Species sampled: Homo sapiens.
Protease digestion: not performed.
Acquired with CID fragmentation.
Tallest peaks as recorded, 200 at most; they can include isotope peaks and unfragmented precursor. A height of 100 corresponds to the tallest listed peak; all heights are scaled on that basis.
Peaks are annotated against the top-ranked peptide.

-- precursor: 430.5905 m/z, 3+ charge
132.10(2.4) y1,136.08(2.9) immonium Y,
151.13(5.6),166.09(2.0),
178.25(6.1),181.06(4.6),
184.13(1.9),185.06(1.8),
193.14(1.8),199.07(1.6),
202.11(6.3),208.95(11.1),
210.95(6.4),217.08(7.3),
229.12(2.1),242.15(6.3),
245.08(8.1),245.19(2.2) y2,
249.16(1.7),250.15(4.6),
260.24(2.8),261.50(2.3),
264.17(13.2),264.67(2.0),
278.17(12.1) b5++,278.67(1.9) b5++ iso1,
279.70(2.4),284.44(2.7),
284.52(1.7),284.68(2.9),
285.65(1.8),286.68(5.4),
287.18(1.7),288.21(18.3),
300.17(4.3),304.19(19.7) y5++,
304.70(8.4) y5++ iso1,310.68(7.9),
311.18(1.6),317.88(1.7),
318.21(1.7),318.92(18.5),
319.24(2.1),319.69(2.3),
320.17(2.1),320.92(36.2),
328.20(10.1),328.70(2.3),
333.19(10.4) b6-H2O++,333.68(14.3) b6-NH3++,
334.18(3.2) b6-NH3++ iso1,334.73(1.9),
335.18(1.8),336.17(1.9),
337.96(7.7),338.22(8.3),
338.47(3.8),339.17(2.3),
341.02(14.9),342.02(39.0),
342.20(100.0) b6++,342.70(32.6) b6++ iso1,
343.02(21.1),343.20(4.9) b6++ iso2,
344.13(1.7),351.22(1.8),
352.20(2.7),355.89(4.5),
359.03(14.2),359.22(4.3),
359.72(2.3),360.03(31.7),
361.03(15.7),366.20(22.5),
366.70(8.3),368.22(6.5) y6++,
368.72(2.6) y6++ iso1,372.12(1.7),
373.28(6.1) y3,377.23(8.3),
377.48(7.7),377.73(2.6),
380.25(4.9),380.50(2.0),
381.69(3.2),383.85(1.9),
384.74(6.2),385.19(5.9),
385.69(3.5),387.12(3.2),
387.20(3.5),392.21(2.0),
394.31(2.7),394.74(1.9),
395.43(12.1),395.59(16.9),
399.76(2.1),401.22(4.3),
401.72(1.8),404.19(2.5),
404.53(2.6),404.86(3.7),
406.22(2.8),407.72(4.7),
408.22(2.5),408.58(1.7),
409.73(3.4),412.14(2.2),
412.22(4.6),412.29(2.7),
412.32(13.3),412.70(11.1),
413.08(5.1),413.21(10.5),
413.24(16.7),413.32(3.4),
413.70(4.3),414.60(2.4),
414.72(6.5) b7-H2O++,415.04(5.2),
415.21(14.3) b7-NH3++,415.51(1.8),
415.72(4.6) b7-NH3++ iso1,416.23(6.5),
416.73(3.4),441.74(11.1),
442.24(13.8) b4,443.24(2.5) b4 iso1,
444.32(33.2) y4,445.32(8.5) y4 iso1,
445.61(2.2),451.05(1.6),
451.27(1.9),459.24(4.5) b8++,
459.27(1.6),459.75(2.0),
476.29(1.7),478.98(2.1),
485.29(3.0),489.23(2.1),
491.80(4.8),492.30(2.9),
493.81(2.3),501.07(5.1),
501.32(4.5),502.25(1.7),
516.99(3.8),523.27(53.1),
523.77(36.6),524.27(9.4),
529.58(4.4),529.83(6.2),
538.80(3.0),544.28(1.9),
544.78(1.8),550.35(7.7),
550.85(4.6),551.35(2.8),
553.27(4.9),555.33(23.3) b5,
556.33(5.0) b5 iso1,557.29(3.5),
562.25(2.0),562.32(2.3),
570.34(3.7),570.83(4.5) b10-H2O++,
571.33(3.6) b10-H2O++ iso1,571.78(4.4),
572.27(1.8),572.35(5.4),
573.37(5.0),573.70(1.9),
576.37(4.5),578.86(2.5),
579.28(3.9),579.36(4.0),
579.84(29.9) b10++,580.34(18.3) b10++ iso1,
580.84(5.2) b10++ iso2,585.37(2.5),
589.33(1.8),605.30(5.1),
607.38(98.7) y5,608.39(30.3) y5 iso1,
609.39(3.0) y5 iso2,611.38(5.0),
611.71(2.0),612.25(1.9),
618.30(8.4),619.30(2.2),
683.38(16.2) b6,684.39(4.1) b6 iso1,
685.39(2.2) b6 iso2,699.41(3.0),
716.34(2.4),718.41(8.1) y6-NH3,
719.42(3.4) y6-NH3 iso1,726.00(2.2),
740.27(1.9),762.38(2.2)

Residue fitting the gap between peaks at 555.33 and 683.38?
The distance between the peaks is 128.05, which fits the residue mass of glutamine (Q), 128.06.

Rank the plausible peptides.
GRLDLQYAKLL (confidence 99%)